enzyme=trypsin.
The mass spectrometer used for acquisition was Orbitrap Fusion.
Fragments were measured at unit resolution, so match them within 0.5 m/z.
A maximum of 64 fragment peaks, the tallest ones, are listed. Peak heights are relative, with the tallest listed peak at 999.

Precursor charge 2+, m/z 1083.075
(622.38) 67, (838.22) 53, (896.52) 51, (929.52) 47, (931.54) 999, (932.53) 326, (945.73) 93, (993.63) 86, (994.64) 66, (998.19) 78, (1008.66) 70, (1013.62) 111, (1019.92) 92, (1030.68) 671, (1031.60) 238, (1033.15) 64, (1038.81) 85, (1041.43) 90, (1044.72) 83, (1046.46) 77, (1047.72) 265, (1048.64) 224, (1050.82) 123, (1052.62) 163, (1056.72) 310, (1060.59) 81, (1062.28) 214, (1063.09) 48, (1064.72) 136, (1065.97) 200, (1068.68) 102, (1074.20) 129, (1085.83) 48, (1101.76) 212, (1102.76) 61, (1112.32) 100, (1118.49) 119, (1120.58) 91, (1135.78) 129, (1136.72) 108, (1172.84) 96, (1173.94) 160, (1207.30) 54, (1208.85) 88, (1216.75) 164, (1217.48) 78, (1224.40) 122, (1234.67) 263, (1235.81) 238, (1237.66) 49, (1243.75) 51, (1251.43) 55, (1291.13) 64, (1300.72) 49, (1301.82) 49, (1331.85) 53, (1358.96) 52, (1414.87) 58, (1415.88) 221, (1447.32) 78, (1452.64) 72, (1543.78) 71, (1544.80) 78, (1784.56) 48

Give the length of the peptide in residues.
21 residues long.

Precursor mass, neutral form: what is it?
Computed: 2164.135 Da. Method: (m/z − 1.00728) × 2.

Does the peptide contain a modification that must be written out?
No, there is none to report.

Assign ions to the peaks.
  931.54 y8
  1030.68 y9
  1101.76 y10
  1172.84 y11
  1243.75 y12
  1300.72 y13
  1414.87 y15
  993.63 b10
  1064.72 b11
  1135.78 b12
  1234.67 b13
  1331.85 b14
  1013.62 y9-NH3
  1046.46 b11-H2O
  1216.75 b13-H2O
  1074.20 parent-H2O 2+
  932.53 y8 M+1
  994.64 b10 M+1
  1031.60 y9 M+1
  1102.76 y10 M+1
  1136.72 b12 M+1
  1235.81 b13 M+1
  1301.82 y13 M+1

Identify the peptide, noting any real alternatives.
YLMTLEGGGAAAVPLVLYGNR, secure

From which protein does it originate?
Ferredoxin (B2M23_18370, A0AAC9W4P8), residues 77 to 97; the same sequence is also encoded elsewhere (other genes: 1).